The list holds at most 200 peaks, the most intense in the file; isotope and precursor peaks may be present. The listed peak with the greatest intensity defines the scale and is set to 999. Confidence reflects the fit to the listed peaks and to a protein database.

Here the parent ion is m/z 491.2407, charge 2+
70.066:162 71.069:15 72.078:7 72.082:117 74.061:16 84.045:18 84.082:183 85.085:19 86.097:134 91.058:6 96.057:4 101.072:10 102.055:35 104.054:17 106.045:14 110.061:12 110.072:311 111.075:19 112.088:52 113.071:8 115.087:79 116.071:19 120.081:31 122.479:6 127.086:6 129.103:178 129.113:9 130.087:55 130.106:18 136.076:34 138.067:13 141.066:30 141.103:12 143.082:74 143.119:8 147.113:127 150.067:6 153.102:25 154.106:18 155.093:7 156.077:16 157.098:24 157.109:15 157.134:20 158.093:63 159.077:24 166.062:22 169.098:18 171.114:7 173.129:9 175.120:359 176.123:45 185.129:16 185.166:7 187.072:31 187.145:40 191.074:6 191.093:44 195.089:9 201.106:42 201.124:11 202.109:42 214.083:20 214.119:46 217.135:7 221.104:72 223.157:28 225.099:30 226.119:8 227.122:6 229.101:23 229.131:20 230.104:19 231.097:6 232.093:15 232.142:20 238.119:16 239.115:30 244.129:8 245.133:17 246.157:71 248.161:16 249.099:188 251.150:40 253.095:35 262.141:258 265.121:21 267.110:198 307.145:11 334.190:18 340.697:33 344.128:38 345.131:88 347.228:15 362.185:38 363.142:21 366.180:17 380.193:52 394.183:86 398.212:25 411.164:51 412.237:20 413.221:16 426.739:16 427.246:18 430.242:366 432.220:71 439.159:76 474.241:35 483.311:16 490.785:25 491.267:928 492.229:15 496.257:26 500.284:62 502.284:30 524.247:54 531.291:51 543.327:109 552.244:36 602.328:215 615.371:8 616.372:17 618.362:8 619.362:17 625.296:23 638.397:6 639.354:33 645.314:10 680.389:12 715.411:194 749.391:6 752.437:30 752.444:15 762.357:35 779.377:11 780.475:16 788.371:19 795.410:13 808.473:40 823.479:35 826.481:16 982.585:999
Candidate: GEDHLPTGR
P(correct): 99%
PTMs: none; Molecular formula: C40H64N14O15; Error: -0.7 ppm; Share of listed intensity explained: 26%; Bonds covered: 6 of 8; Protein match: Aldose 1-epimerase (SRIMR7_20785, A0ABY3Z3Q1); Residues: 187-195; Protein's organism: Streptomyces rimosus
Peak labels:
y1	175.12
y2	232.14
y4	430.24
y5	543.33
y6	680.39
y6²⁺	340.70
y7	795.41
y7²⁺	398.21
b2	187.07
b4	439.16
b5	552.24
y1-H2O	157.11
y1-NH3	158.09
y4-NH3	413.22
a2	159.08
a4	411.16
a5	524.25
int(DHL)	366.18
immonium P	70.07
immonium T	74.06
immonium E-H2O	84.05
immonium L/I	86.10
immonium E	102.06
immonium H	110.07
immonium R-NH3	112.09
immonium R	129.11
immonium P isotope	71.07
immonium H isotope	111.08
y1 isotope	176.12

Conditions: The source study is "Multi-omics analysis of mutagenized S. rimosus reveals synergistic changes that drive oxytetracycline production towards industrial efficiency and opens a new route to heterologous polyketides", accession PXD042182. The sample was taken from Streptomyces rimosus subsp. rimosus. Recorded for this sample: material: cells. The proteins had been digested by trypsin. Tandem mass spectra were obtained on Q Exactive HF. Fragments with a clear isotope pattern were recalculated as singly charged ions.